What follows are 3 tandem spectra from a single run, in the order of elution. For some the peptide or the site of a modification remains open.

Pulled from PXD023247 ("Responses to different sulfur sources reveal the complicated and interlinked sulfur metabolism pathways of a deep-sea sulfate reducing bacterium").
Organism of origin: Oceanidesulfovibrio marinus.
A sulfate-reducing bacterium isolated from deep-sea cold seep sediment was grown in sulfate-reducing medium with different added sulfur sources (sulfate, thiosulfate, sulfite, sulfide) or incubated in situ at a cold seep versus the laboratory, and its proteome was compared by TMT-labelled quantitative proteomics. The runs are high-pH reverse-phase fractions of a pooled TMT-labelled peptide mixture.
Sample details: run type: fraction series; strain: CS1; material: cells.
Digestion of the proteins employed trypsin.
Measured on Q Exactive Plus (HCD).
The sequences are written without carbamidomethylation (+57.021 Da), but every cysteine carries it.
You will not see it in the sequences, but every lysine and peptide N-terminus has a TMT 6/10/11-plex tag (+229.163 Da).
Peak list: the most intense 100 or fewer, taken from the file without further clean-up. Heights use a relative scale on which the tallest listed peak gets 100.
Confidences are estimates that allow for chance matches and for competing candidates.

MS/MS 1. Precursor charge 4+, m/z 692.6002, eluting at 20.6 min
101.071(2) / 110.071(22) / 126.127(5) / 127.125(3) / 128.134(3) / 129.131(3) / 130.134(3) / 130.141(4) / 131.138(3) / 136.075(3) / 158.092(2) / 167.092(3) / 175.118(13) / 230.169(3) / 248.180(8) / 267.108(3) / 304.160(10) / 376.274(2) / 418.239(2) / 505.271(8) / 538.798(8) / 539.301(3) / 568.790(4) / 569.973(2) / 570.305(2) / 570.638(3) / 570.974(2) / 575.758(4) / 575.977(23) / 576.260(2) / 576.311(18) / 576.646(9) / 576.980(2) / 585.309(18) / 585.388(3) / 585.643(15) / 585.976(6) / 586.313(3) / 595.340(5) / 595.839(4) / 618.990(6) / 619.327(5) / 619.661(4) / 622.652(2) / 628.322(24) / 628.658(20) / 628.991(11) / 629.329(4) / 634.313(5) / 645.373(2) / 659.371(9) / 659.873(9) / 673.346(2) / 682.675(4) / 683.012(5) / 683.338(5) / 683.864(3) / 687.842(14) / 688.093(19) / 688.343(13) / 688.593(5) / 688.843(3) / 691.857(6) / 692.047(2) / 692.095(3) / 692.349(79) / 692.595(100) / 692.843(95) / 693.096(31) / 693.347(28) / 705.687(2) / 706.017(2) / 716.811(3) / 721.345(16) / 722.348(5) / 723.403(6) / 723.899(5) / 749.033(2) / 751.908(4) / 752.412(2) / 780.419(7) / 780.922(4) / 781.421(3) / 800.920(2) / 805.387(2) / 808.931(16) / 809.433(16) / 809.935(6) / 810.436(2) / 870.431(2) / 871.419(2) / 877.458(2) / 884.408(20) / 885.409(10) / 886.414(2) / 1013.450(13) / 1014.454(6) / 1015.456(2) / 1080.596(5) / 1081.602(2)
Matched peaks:
175.12,y1 +R
418.24,y4 +TAA
505.27,y5 +S
634.31,y6 +E
721.35,y7 +S
884.41,y8 +Y
1013.45,y9 +E
575.76,y10²⁺ +H
538.80,b7²⁺
595.34,b8²⁺ +L
659.37,b9²⁺ +Q
723.40,b10²⁺ +Q
751.91,b11²⁺ +G
780.42,b12²⁺ +G
808.93,b13²⁺ +G
877.46,b14²⁺ +H
585.31,b14³⁺
628.32,b15³⁺ +E
682.68,b16³⁺ +Y
158.09,y1-NH3
716.81,y14-NH3²⁺
687.84,prec-H2O⁴⁺
688.09,prec-NH3⁴⁺
267.11,int HE
101.07,immonium Q
110.07,immonium H
136.08,immonium Y
230.17,intact tag
126.13,reporter ion
127.13,reporter ion
128.13,reporter ion
129.13,reporter ion
130.13,reporter ion
130.14,reporter ion
131.14,reporter ion
539.30,b7²⁺ M+1
576.26,y10²⁺ M+1
585.64,b14³⁺ M+1
585.98,b14³⁺ M+2
586.31,b14³⁺ M+3
595.84,b8²⁺ M+1
628.66,b15³⁺ M+1
628.99,b15³⁺ M+2
629.33,b15³⁺ M+3
659.87,b9²⁺ M+1
683.01,b16³⁺ M+1
688.34,prec-NH3⁴⁺ M+1
688.59,prec-NH3⁴⁺ M+2
688.84,prec-NH3⁴⁺ M+3
722.35,y7 M+1
723.90,b10²⁺ M+1
752.41,b11²⁺ M+1
780.92,b12²⁺ M+1
781.42,b12²⁺ M+2
809.43,b13²⁺ M+1
809.94,b13²⁺ M+2
810.44,b13²⁺ M+3
885.41,y8 M+1
886.41,y8 M+2
1014.45,y9 M+1
1015.46,y9 M+2
Putative peptide: SRPTYLELQQGGGHEYSESTAAR as its M+1 isotope
ID confidence: 99%
Theoretical neutral mass: 2765.3572 Da | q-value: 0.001 | Taxon: Oceanidesulfovibrio marinus

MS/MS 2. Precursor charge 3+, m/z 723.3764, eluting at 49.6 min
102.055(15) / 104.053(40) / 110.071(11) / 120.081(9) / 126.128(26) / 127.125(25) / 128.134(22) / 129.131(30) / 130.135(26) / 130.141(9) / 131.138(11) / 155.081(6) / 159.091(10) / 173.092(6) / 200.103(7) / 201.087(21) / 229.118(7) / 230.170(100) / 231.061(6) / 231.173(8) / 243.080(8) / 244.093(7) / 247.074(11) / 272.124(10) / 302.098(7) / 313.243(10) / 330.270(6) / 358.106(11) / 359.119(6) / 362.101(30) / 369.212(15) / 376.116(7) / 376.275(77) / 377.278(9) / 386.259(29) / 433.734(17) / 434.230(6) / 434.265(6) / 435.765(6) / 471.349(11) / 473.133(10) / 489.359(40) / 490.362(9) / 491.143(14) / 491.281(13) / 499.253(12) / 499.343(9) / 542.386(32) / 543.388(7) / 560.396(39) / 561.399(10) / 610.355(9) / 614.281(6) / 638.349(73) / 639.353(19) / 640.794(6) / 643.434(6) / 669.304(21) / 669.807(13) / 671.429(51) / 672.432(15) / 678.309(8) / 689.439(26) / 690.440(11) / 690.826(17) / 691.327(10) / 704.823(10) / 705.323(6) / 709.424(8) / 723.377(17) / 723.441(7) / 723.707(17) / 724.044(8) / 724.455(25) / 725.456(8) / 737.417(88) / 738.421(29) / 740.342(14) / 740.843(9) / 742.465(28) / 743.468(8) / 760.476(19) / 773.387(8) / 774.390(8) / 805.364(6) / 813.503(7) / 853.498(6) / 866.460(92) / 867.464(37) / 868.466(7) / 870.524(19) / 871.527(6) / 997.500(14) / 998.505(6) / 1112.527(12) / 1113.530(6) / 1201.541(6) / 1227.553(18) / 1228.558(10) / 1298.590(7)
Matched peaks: nothing assigned
Putative peptide: no peptide assigned

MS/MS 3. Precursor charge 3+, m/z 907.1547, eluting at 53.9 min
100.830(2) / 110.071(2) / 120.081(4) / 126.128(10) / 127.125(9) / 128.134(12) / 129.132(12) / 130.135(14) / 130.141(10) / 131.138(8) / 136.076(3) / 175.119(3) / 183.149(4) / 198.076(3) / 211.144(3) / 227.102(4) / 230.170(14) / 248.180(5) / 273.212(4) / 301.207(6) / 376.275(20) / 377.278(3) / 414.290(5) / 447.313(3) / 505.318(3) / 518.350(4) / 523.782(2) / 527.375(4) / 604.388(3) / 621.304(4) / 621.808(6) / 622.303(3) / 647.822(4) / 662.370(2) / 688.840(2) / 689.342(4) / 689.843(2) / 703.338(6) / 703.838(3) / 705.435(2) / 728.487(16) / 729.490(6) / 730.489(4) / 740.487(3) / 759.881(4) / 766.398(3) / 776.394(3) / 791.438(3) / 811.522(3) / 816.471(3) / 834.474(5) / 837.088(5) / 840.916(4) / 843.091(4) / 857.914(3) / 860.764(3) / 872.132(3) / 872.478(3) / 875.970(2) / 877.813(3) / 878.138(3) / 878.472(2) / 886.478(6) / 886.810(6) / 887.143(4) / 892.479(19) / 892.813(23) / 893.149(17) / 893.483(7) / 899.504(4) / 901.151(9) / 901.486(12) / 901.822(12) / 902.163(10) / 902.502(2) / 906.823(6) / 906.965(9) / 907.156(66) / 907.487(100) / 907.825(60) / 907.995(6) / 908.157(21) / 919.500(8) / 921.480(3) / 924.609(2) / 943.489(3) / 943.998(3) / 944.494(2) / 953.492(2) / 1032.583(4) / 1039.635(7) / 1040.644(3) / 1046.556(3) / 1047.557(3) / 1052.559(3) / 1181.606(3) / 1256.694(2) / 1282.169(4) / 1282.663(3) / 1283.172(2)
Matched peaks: nothing assigned
Putative peptide: unknown